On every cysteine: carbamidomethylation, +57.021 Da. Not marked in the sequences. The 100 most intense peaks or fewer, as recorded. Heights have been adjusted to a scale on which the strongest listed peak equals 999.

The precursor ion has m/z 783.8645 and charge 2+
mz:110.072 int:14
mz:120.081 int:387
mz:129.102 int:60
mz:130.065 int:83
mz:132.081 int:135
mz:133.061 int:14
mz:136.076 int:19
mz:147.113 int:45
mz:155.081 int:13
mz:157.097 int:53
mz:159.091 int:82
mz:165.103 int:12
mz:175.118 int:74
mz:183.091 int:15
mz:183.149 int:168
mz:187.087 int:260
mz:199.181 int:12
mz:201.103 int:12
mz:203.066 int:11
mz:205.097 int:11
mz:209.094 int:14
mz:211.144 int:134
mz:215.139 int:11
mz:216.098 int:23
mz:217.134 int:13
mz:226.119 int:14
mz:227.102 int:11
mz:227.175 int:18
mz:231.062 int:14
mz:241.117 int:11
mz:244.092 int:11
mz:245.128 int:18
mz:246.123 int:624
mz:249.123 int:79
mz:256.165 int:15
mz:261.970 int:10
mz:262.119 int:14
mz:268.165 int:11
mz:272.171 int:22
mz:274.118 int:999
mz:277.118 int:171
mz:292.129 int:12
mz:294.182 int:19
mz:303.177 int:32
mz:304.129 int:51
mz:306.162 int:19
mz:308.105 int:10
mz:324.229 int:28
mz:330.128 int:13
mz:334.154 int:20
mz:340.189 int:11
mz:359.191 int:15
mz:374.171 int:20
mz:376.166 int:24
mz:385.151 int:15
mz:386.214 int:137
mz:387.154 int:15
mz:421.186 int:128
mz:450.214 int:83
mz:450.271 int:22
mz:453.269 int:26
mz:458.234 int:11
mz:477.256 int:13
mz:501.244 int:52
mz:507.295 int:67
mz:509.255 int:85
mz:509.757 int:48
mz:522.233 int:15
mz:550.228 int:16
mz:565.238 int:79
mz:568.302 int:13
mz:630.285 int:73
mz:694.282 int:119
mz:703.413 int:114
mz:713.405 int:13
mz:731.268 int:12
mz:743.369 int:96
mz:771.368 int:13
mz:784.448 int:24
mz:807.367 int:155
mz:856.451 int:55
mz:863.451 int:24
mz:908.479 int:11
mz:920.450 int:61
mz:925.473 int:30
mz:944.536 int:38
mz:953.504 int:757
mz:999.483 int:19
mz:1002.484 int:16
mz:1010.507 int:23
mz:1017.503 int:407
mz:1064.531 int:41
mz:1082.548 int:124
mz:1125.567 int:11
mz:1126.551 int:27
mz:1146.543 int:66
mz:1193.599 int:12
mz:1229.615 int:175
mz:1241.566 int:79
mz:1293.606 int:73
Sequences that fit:
- SWFEPLLEDM(ox)QR | confident, 99%
Elemental formula: C70H103N17O22S
Calculated mass: 1565.7184 Da
Error: -2.5 ppm
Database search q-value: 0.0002
Stretches of unproven order: S1-W2
Peak assignments:
120.081  immonium F
159.091  immonium W
175.118  y1
183.149  int PL-CO
199.181  int LL-CO
209.094  int EP-H2O
211.144  int PL
227.102  int EP
227.175  int LL
246.123  a2
249.123  int FE-CO
274.118  b2
277.118  int FE
303.177  y2
306.162  int WF-CO
324.229  int PLL
334.154  int WF
340.189  int EPL
374.171  int FEP
386.214  y3-CH4SO
421.186  b3
450.214  y3
453.269  int EPLL
477.256  y8-CH4SO²⁺
501.244  y4-CH4SO
509.255  y8²⁺
509.757  y8²⁺ iso1
522.233  a4
550.228  b4
565.238  y4
630.285  y5-CH4SO
694.282  y5
743.369  y6-CH4SO
807.367  y6
856.451  y7-CH4SO
920.450  y7
953.504  y8-CH4SO
999.483  y8-H2O
1002.484  b8
1017.503  y8
1082.548  y9-CH4SO
1146.543  y9
1229.615  y10-CH4SO
1293.606  y10

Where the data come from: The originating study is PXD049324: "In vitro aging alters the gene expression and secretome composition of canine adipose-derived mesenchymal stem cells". Source species: Canis lupus familiaris. Protease used: trypsin. Note that the instrument was Q Exactive Plus.